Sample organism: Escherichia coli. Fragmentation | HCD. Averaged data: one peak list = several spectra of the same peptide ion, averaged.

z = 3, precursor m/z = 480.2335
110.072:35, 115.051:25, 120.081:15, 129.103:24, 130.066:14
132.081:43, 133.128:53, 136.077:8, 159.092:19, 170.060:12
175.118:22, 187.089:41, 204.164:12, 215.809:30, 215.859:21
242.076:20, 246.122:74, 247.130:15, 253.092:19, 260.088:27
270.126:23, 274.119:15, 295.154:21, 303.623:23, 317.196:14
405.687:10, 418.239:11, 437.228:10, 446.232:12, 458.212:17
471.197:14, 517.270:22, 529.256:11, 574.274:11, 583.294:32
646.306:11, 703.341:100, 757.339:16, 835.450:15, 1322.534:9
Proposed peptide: SWGSDAK[Label:2H(4)]GEAEAAR
Match confidence: 99%
Other contenders: nothing close
Chemical formula: C59H87[2H]4N19O23
Protein's organism: Escherichia coli
Residues the ladder does not order: S1-W2, G3-A6
Marked peaks: W immonium 159.092, y1 175.118, internal GSD-H2O 242.076, a2 246.122, a2 M+1 247.130, internal GSD 260.088, b2 274.119, y3 317.196, y8²⁺ 418.239, y4 446.232, y5 517.270, y12-H2O²⁺ 574.274, y12²⁺ 583.294, y6 646.306, y7 703.341, y8 835.450